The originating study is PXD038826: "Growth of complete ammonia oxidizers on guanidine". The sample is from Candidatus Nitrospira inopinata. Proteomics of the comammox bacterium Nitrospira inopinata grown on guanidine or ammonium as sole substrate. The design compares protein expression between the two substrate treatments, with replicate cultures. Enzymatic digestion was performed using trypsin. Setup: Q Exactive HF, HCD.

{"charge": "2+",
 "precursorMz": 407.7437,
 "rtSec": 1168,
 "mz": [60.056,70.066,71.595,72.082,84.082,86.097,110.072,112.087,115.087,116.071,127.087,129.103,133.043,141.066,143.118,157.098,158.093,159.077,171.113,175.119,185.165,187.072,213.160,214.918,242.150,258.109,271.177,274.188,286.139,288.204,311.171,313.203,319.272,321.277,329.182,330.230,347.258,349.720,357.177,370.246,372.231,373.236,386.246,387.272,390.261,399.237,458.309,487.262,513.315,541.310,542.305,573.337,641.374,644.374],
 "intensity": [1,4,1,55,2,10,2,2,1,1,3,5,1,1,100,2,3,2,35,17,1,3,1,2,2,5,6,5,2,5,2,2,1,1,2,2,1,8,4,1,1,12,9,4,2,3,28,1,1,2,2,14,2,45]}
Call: AVADAVLR
ID confidence: 0.99
Precursor mass error: +2.4 ppm
Intensity explained: 80%
Bonds covered: 6 of 7
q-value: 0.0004
Protein match: Chaperone protein ClpB (clpB, A0A0S4KRL9)
Residues: 581-588
Neutral mass: 813.473 Da
Order not fixed by the main ion series: A1-V2
Peaks accounted for: 72.082 imm. V; 86.097 imm. L/I; 112.087 imm. R-NH3; 143.118 a2; 158.093 y1-NH3; 159.077 int(AD-CO); 171.113 b2; 175.119 y1; 185.165 int(VL-CO); 187.072 int(AD); 213.160 int(VL); 242.150 b3; 258.109 int(ADA); 271.177 y2-NH3; 286.139 int(VAD); 288.204 y2; 329.182 a4; 357.177 b4; 370.246 y3-NH3; 387.272 y3; 458.309 y4; 573.337 y5; 644.374 y6